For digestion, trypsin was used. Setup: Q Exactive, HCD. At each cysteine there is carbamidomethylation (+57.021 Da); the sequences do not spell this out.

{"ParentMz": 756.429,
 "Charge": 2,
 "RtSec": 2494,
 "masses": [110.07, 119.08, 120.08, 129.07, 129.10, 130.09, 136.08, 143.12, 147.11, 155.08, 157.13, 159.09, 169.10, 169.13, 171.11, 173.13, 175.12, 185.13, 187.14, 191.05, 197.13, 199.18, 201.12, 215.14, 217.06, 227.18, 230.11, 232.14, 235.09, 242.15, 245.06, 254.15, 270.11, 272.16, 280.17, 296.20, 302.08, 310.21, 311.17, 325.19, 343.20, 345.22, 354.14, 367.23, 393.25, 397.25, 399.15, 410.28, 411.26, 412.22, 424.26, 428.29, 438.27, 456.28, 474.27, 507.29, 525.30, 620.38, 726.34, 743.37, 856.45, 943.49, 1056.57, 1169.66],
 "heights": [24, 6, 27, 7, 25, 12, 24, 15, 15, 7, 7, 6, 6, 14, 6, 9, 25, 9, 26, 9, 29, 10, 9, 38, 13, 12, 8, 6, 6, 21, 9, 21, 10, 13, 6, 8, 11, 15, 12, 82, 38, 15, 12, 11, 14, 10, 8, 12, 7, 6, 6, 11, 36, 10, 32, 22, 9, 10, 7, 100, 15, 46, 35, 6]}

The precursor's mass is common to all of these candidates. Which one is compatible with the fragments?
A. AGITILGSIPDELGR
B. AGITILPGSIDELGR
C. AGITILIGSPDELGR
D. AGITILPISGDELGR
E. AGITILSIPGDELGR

E fits best.

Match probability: 0.99
Explained peaks: y1 175.12; y2 232.14; y3 345.22; y4 474.27; y7 743.37; y8 856.45; y9 943.49; y10 1056.57; y11 1169.66; b2 129.07; b3 242.15; b4 343.20; b5 456.28; y7-NH3 726.34; b4-H2O 325.19; b5-H2O 438.27; a5 428.29; int(GI-CO) 143.12; int(PG) 155.08; int(GI) 171.11; int(LS-CO) 173.13; int(IT-CO) 187.14; int(IT-H2O) 197.13; int(IL-CO) 199.18; int(LS) 201.12; int(IT) 215.14; int(IL) 227.18; int(GIT-H2O) 254.15; int(PGD) 270.11; int(GIT) 272.16; int(PGDE) 399.15; int(LSIP) 411.26